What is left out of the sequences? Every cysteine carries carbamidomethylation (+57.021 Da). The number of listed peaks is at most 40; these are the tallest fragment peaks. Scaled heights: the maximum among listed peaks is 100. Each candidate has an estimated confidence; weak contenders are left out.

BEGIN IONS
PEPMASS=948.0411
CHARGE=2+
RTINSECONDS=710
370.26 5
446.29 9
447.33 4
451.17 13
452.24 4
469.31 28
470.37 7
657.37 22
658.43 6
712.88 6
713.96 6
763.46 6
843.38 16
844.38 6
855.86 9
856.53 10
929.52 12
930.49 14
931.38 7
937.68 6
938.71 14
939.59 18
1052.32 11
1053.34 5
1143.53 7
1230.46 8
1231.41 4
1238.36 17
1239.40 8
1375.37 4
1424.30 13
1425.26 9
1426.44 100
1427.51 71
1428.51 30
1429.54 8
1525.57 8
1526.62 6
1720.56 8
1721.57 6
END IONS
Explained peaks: b4 at 370.26, b5-H2O at 451.17, b5 or b10^2 at 469.31, y6 at 657.37, y6 iso1 at 658.43, y14^2 at 713.96, y15^2 at 763.46, y8 at 843.38, y8 iso1 at 844.38, y17^2 at 855.86, p-H2O^2 at 938.71, b11 at 1052.32, b11 iso1 at 1053.34, y11 at 1143.53, y12 at 1230.46, y12 iso1 at 1231.41, b13 at 1238.36, b13 iso1 at 1239.40, y14 at 1426.44, y14 iso1 at 1427.51, y15 at 1525.57, y15 iso1 at 1526.62, b18 at 1720.56, b18 iso1 at 1721.57
Suggested sequence: LAGKVPVSGQDADLAAVKR
Probability: 99%
PTMs: none | Explained intensity: 71% | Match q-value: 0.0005 | Neutral mass: 1894.068 Da | Order not fixed by the main ion series: L1-A2, G3-K4, P6-V7, G9-D11, A12-D13, L14-K18

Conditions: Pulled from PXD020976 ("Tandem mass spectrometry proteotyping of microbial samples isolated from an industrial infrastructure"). Microbial isolates from water of two industrial radionuclide storage pools were cultured and identified by tandem mass spectrometry proteotyping (phylopeptidomics). Each isolate proteome was analysed to determine its taxonomy, with no experimental comparison between conditions. The enzyme used for digestion was trypsin. The measurements were made on LTQ Orbitrap. Fragment m/z values are accurate only to about 0.5.